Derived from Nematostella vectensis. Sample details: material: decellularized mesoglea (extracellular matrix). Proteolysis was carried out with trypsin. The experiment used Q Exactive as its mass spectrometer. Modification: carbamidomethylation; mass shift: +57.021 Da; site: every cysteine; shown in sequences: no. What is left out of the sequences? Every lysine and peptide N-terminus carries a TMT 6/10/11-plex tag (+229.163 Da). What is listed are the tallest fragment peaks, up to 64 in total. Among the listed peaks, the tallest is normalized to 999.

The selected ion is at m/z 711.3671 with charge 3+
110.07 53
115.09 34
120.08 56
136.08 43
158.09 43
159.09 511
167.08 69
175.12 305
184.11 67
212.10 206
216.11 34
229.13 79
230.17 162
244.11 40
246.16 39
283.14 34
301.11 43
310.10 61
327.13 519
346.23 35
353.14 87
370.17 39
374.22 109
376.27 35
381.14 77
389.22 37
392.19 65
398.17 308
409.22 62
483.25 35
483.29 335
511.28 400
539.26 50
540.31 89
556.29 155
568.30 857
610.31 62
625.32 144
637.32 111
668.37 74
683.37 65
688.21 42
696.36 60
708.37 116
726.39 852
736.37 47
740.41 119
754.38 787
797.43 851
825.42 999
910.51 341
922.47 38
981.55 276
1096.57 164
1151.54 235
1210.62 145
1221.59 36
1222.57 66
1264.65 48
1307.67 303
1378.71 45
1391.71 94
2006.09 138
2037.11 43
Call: GSHGWAPNDALGAIFYAR
Probability correct: 99%
Modified residues: only the fixed ones | Chemical formula: C95[13C]4H143N26[15N]O26 | Monoisotopic mass: 2131.0802 Da | Matched intensity: 87% | Bonds covered: 15 of 17 | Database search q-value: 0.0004 | Measured neutral mass: 2131.079 Da | Residues whose order the peaks leave open: G1-S2, A13-I14
Peak identities: [(175.12, "y1"), (246.16, "y2"), (409.22, "y3"), (556.29, "y4"), (740.41, "y6"), (797.43, "y7"), (910.51, "y8"), (981.55, "y9"), (1096.57, "y10"), (1210.62, "y11"), (1307.67, "y12"), (1378.71, "y13"), (374.22, "b2"), (511.28, "b3"), (568.30, "b4"), (754.38, "b5"), (825.42, "b6"), (922.47, "b7"), (1151.54, "b9"), (1222.57, "b10"), (158.09, "y1-NH3"), (229.13, "y2-NH3"), (392.19, "y3-NH3"), (539.26, "y4-NH3"), (736.37, "b5-H2O"), (346.23, "a2"), (483.29, "a3"), (540.31, "a4"), (726.39, "a5"), (184.11, "int(PN-CO)"), (212.10, "int(PN)"), (216.11, "int(GW-CO)"), (244.11, "int(GW)"), (283.14, "int(APN)"), (301.11, "int(NDA)"), (327.13, "int(PND)"), (389.22, "int(GAIF)"), (398.17, "int(APND)"), (110.07, "Imm-H"), (120.08, "Imm-F"), (136.08, "Imm-Y"), (159.09, "Imm-W"), (230.17, "whole tag")]